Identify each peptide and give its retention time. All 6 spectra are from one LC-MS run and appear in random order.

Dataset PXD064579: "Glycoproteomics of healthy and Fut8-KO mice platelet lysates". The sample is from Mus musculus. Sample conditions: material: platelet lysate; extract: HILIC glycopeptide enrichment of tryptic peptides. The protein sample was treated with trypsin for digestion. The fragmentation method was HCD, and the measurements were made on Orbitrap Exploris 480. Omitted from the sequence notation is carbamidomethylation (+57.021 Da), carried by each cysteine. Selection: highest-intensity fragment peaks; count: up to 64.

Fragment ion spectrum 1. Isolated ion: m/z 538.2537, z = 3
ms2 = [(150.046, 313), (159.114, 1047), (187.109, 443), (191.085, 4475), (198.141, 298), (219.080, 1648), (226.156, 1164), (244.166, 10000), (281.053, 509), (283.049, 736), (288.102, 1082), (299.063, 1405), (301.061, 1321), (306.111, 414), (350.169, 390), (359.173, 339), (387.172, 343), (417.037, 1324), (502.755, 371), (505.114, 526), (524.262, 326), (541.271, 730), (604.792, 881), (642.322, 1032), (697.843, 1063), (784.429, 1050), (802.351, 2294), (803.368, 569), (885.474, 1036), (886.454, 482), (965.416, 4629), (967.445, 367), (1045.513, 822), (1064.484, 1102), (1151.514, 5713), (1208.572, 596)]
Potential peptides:
- SMSVYCTPTRADPK, very high
Assigned peaks: [(244.17, "y2 +PK"), (784.43, "y7"), (885.47, "y8 +T"), (1045.51, "y9 +C"), (1208.57, "y10 +Y"), (604.79, "y10^2"), (697.84, "y12^2 +SV"), (219.08, "b2 +SM"), (306.11, "b3 +S"), (226.16, "y2-H2O"), (288.10, "b3-H2O"), (387.17, "b4-H2O"), (191.09, "a2"), (159.11, "int SV-CO"), (187.11, "int SV"), (350.17, "int SVY"), (541.27, "int PTRAD")]
RT (min): 36.8

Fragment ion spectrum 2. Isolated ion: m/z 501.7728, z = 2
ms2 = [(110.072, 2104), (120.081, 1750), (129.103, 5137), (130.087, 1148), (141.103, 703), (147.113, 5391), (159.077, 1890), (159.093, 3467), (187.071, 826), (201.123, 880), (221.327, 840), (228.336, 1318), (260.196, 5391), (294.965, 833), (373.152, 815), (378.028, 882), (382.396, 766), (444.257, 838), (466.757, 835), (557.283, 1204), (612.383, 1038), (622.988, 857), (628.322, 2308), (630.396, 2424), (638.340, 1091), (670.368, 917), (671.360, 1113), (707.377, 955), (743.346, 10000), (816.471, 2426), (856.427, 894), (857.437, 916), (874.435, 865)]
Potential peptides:
- DAWVRDIK, very high
Assigned peaks: [(147.11, "y1 +K"), (260.20, "y2 +I"), (630.40, "y5 +VRD"), (816.47, "y6 +W"), (444.26, "y7^2 +A"), (187.07, "b2 +DA"), (373.15, "b3 +W"), (628.32, "b5 +VR"), (743.35, "b6 +D"), (856.43, "b7 +I"), (129.10, "y1-H2O"), (130.09, "y1-NH3"), (612.38, "y5-H2O"), (159.08, "a2"), (557.28, "int WVRD"), (159.09, "immonium W"), (857.44, "b7 13C")]
RT (min): 42.4

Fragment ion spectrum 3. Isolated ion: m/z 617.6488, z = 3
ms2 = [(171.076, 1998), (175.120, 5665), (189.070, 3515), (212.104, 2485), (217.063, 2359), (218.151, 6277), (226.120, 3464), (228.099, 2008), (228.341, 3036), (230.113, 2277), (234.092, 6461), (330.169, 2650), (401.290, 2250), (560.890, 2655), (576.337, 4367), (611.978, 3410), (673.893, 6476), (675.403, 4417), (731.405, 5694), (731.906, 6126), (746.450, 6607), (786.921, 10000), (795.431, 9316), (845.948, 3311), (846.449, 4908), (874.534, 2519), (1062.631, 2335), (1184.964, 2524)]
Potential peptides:
- CTQDLGNSTKAVSSAIAK, very high
Assigned peaks: [(218.15, "y2 +AK"), (576.34, "y6"), (675.40, "y7 +V"), (746.45, "y8 +A"), (874.53, "y9 +K"), (1062.63, "y11 +ST"), (673.89, "y14^2 +LGN"), (731.41, "y15^2 +D"), (795.43, "y16^2 +Q"), (845.95, "y17^2 +T"), (786.92, "y16-NH3^2"), (234.09, "a2"), (611.98, "precursor-NH3^3"), (212.10, "int TQ-H2O"), (230.11, "int TQ"), (731.91, "y15^2 13C"), (846.45, "y17^2 13C")]
RT (min): 43.6

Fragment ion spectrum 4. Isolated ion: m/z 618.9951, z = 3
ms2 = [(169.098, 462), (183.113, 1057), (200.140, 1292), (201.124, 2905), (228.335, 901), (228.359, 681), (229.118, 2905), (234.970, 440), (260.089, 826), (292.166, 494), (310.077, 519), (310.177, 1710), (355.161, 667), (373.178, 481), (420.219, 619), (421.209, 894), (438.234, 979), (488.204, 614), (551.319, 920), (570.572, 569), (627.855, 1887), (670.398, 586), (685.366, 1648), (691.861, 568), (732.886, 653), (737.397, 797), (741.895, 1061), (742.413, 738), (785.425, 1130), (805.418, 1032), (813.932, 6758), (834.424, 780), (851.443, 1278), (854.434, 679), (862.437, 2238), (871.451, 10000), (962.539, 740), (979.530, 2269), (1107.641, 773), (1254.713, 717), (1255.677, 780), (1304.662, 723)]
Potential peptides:
- IDGSLDFKKNWIQYK, very high
Assigned peaks: [(310.18, "y2 +YK"), (438.23, "y3 +Q"), (551.32, "y4 +I"), (737.40, "y5 +W"), (851.44, "y6 +N"), (979.53, "y7 +K"), (1107.64, "y8 +K"), (1254.71, "y9 +F"), (627.86, "y9^2"), (685.37, "y10^2 +D"), (785.43, "y12^2 +SL"), (813.93, "y13^2 +G"), (871.45, "y14^2 +D"), (229.12, "b2 +ID"), (373.18, "b4 +GS"), (1304.66, "b11"), (292.17, "y2-H2O"), (421.21, "y3-NH3"), (834.42, "y6-NH3"), (805.42, "y13-NH3^2"), (862.44, "y14-H2O^2"), (355.16, "b4-H2O"), (201.12, "a2"), (260.09, "int DGS")]
RT (min): 58.5

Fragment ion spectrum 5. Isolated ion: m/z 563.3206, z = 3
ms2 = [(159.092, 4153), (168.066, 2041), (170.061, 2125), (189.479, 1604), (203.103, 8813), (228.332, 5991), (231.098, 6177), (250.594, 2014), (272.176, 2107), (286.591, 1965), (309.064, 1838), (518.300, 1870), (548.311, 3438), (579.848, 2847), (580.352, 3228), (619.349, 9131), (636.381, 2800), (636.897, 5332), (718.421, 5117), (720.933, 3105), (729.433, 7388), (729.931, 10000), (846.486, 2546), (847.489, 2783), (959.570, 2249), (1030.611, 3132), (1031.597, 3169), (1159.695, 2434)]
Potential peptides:
- TEWIKAIQVASRTGK, very high
Assigned peaks: [(548.31, "y5"), (619.35, "y6 +A"), (718.42, "y7 +V"), (846.49, "y8 +Q"), (959.57, "y9 +I"), (1030.61, "y10 +A"), (579.85, "y11^2 +K"), (636.38, "y12^2 +I"), (729.43, "y13^2 +W"), (231.10, "b2 +TE"), (720.93, "y13-NH3^2"), (203.10, "a2"), (159.09, "immonium W"), (580.35, "y11^2 13C"), (729.93, "y13^2 13C")]
RT (min): 54.2

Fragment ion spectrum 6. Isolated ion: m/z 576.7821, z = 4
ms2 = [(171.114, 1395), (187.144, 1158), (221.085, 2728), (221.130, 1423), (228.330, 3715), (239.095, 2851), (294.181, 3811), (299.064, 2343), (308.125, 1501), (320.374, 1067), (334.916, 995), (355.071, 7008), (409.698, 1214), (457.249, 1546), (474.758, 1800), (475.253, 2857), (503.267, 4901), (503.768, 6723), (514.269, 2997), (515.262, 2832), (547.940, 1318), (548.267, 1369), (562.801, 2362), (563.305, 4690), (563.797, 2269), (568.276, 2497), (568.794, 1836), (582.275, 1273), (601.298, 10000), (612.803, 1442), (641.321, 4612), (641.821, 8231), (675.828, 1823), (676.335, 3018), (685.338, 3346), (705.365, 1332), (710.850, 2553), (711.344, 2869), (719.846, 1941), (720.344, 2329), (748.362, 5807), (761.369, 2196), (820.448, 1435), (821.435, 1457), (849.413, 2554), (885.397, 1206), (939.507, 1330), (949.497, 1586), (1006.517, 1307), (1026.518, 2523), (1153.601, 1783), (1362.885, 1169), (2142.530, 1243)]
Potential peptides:
- AVQHREVQGFESSTFSGYFK, very high
Assigned peaks: [(294.18, "y2 +FK"), (457.25, "y3 +Y"), (514.27, "y4 +G"), (601.30, "y5 +S"), (748.36, "y6 +F"), (849.41, "y7 +T"), (171.11, "b2 +AV"), (820.45, "b7"), (474.76, "b8^2 +Q"), (503.27, "b9^2 +G"), (641.32, "b11^2 +FE"), (568.28, "b10-NH3^2"), (675.83, "b12-H2O^2"), (676.34, "b12-NH3^2"), (719.85, "b13-NH3^2"), (308.13, "int SGY"), (720.34, "b13-NH3^2 13C")]
RT (min): 57.0